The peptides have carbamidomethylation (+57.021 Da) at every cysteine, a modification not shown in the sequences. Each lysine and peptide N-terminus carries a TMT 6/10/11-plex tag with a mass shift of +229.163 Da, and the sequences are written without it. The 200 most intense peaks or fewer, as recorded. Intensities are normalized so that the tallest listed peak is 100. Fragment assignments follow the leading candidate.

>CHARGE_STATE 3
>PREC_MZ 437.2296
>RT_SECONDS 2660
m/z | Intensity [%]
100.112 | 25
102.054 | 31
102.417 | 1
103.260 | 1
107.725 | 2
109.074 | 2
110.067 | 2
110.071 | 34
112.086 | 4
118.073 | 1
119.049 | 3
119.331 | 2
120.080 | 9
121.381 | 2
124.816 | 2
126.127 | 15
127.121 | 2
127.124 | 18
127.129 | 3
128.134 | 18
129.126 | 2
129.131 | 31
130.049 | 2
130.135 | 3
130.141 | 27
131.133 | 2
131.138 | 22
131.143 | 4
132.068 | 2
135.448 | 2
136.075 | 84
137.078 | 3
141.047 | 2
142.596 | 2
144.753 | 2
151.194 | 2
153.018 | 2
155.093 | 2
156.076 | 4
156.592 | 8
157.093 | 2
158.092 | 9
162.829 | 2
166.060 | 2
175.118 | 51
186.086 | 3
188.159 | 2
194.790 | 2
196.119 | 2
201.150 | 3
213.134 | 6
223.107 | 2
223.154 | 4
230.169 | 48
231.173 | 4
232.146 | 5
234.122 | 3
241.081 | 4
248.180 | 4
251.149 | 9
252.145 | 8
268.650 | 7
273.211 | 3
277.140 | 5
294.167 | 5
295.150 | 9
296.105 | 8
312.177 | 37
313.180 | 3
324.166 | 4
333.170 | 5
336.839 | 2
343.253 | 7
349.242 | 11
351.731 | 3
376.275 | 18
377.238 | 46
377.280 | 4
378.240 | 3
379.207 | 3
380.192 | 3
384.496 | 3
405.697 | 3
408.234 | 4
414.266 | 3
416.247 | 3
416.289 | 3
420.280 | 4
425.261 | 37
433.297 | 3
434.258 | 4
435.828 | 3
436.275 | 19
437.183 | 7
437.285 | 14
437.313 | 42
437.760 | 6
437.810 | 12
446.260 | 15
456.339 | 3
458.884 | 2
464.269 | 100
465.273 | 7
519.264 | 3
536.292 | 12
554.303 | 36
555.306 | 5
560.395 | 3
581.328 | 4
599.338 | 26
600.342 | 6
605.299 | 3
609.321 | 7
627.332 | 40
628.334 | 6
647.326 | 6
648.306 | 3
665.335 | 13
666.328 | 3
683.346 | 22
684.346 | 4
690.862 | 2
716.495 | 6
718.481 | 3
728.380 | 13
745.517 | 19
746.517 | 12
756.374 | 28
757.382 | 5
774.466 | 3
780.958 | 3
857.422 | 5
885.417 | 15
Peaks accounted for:
* 102.05 = immonium E
* 110.07 = immonium H
* 112.09 = immonium R-NH3
* 120.08 = immonium F
* 126.13 = tag reporter
* 127.12 = tag reporter
* 127.12 = tag reporter
* 127.13 = tag reporter
* 128.13 = tag reporter
* 129.13 = tag reporter
* 129.13 = tag reporter
* 130.14 = tag reporter
* 130.14 = tag reporter
* 131.13 = tag reporter
* 131.14 = tag reporter
* 131.14 = tag reporter
* 136.08 = immonium Y
* 137.08 = immonium Y isotope
* 156.59 = y2 2+
* 157.09 = y2 2+ isotope
* 158.09 = y1-NH3
* 175.12 = y1
* 213.13 = y3 2+
* 223.15 = LH-CO internal
* 230.17 = whole tag
* 231.17 = whole tag isotope
* 251.15 = LH internal
* 268.65 = y4-H2O 2+
* 294.17 = y2-H2O
* 295.15 = y2-NH3
* 312.18 = y2
* 313.18 = y2 isotope
* 333.17 = y5-H2O 2+
* 349.24 = a1
* 377.24 = b1
* 378.24 = b1 isotope
* 380.19 = ELH internal
* 408.23 = y3-NH3
* 425.26 = y3
* 446.26 = b2-H2O
* 464.27 = b2
* 465.27 = b2 isotope
* 536.29 = y4-H2O
* 554.30 = y4
* 555.31 = y4 isotope
* 599.34 = a3
* 600.34 = a3 isotope
* 609.32 = b3-H2O
* 627.33 = b3
* 628.33 = b3 isotope
* 665.34 = y5-H2O
* 683.35 = y5
* 684.35 = y5 isotope
* 728.38 = a4
* 756.37 = b4
* 757.38 = b4 isotope
* 857.42 = a5
* 885.42 = b5
Leading candidate: FSYEELHR, 99%
Mods: only the fixed ones | Calculated mass: 1308.6665 Da | Share of listed intensity explained: 73% | Bonds covered: 7 of 7 | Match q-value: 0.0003 | Source protein: Mitochondrial glutathione transporter SLC25A40 (PACC1, A0ABI7ZA57) | Observed mass: 1308.667 Da

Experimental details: Sampled organism(s): Felis catus. Sample conditions: material: kidney cortex. The proteins were cleaved with trypsin. Spectrometer: Orbitrap Fusion Lumos.